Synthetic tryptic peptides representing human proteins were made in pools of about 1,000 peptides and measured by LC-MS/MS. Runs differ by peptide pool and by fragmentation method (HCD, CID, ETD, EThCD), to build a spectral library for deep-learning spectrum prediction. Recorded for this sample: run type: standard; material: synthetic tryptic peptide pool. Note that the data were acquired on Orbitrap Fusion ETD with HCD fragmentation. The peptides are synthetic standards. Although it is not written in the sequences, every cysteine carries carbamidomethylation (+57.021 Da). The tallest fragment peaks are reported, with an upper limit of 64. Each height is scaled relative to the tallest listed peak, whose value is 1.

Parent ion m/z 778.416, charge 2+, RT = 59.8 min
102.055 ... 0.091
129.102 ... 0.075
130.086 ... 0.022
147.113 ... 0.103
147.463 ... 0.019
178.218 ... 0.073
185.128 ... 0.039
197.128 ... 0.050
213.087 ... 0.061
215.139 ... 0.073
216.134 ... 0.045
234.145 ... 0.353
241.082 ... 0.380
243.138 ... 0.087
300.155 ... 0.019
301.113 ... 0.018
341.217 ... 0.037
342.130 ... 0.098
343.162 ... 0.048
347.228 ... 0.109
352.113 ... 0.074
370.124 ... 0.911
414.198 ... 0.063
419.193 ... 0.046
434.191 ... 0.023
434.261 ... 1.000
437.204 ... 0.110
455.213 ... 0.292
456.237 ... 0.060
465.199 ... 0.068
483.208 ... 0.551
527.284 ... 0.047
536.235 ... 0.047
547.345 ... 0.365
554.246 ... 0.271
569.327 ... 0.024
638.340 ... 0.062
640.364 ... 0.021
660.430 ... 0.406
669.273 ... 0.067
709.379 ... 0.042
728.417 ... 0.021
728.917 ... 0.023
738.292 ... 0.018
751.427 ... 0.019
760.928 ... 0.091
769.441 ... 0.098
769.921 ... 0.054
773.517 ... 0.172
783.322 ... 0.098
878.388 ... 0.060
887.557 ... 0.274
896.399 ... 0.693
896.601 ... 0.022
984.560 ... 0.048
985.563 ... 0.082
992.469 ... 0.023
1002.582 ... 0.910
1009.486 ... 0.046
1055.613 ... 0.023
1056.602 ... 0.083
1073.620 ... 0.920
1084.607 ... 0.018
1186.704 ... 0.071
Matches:
* [Gln->pyro-Glu]-QEELADNLLISLSK [secure, 99%]
Modified residues: cyclisation to pyroglutamate on the N-terminus
Monoisotopic mass: 1554.8141 Da
Intensity explained: 90%
Fragment assignments: immonium E at 102.055, y1-H2O at 129.102, y1-NH3 at 130.086, y1 at 147.113, LA internal at 185.128, a2 at 213.087, EL-CO internal at 215.139, y2-H2O at 216.134, y2 at 234.145, b2 at 241.082, EL internal at 243.138, LAD internal at 300.155, ADN internal at 301.113, NLL internal at 341.217, a3 at 342.130, DNL internal at 343.162, y3 at 347.228, b3-H2O at 352.113, b3 at 370.124, LADN internal at 414.198, y4 at 434.261, a4 at 455.213, b4-H2O at 465.199, b4 at 483.208, b5-H2O at 536.235, y5 at 547.345, b5 at 554.246, y6 at 660.430, b6 at 669.273, y7 at 773.517, b7 at 783.322, b8-H2O at 878.388, y8 at 887.557, b8 at 896.399, y9-NH3 at 985.563, y9 at 1002.582, b9 at 1009.486, y10-H2O at 1055.613, y10-NH3 at 1056.602, y10 at 1073.620, y11 at 1186.704